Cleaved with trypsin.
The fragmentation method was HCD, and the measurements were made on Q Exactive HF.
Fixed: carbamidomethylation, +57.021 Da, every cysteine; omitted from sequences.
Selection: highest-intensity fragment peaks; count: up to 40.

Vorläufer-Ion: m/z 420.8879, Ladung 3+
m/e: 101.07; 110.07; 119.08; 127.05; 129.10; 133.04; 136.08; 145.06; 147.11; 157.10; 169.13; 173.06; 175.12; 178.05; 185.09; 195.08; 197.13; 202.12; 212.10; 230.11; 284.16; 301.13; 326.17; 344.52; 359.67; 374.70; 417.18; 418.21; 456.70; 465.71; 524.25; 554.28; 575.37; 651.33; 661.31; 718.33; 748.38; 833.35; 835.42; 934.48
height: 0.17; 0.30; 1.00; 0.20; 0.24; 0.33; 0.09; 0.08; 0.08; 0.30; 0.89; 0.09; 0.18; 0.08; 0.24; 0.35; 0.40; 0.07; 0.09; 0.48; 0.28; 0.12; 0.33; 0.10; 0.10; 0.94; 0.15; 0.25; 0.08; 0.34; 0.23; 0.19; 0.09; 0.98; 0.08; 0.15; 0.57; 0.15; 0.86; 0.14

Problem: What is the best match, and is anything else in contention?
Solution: TQPVSPPGGHQR
Certainty: near certain

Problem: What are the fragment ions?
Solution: Imm-Q at 101.07; Imm-H at 110.07; internal SP-28 at 157.10; internal PV-28 at 169.13; y(1) at 175.12; internal SP at 185.09; internal PV at 197.13; a(2) at 202.12; b(2)-18 at 212.10; b(2) at 230.11; internal PVS at 284.16; y(6)(2+) at 326.17; y(10)(3+) at 344.52; y(7)(2+) at 374.70; y(8)(2+) at 418.21; y(5) at 554.28; y(6) at 651.33; y(7) at 748.38; y(8) at 835.42; y(9) at 934.48